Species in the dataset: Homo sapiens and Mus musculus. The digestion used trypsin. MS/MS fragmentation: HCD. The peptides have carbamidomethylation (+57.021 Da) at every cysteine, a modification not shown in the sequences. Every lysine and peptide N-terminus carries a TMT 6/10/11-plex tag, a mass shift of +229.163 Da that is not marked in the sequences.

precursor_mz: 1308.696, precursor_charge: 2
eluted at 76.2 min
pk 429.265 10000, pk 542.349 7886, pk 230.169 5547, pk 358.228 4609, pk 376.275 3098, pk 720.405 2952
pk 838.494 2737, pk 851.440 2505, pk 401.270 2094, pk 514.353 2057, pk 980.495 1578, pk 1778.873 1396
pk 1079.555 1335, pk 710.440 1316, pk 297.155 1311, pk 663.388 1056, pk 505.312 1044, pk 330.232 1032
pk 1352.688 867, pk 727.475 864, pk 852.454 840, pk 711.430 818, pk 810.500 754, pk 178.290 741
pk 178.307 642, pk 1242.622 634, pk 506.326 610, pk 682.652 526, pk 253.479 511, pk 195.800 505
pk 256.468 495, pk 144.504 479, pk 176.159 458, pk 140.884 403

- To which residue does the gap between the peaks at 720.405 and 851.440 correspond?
  The gap is 131.035, which matches methionine (M), residue mass 131.040.

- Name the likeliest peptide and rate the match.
  QALPAQPESLCIVEMGGTEK
ID confidence: near certain
Competing matches: nothing close

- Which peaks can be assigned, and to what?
    230.169 whole tag
  297.155 int(PAQ)
  330.232 a1+
  358.228 b1+
  376.275 y1+
  401.270 a2+
  429.265 b2+
  505.312 y2+
  514.353 a3+
  542.349 b3+
  663.388 y4+
  710.440 b5+
  720.405 y5+
  810.500 a6+
  838.494 b6+
  851.440 y6+
  980.495 y7+
  1079.555 y8+
  1352.688 y10+
  1778.873 y14+

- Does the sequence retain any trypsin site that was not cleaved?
  None present.

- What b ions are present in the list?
  b1, b2, b3, b5 and b6.

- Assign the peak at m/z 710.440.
  The annotation at m/z 710.440 is b5+, which stands for the first 5 residues (QALPA), charge 1+.

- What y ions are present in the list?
  y1, y2, y4, y5, y6, y7, y8, y10 and y14.